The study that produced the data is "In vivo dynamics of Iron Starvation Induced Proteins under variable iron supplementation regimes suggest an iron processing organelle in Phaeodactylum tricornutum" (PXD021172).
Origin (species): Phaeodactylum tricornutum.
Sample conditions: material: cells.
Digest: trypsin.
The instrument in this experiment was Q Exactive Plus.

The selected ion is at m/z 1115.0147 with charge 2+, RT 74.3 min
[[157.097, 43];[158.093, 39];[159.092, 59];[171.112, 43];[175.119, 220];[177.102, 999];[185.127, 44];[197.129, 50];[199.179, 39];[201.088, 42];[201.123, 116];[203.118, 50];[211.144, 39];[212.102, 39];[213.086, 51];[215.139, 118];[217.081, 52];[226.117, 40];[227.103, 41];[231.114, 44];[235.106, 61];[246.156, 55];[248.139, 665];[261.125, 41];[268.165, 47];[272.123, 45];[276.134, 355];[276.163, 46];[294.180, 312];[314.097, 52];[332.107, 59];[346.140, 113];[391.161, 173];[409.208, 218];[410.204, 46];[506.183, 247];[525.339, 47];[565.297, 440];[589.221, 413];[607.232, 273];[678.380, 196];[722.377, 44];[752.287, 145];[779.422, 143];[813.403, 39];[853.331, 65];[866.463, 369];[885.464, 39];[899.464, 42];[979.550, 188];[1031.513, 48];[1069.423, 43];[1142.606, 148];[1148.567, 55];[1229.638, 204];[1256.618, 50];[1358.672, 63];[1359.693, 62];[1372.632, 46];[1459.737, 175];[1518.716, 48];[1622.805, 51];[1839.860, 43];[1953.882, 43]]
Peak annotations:
mz,ion
294.180,y2 +FK
409.208,y3 +D
565.297,y5 +GV
678.380,y6 +I
779.422,y7 +T
866.463,y8 +S
979.550,y9 +I
1142.606,y10 +Y
1229.638,y11 +S
1358.672,y12 +E
1459.737,y13 +T
1622.805,y14 +Y
1953.882,y17 +DDT
276.134,b2 +(cam)-FA
391.161,b3 +D
506.183,b4 +D
607.232,b5 +T
589.221,b5-H2O
752.287,b6-H2O
853.331,b7-H2O
1069.423,b9-H2O
177.102,a1
248.139,a2
157.097,internal GV
171.112,internal IG
197.129,internal TI-H2O
201.123,internal IS
215.139,internal TI
217.081,internal DT
272.123,internal GVD
314.097,internal DDT-H2O
332.107,internal DDT
Sequence: (cam)-FADDTYTESYISTIGVDFK
Match probability: 70%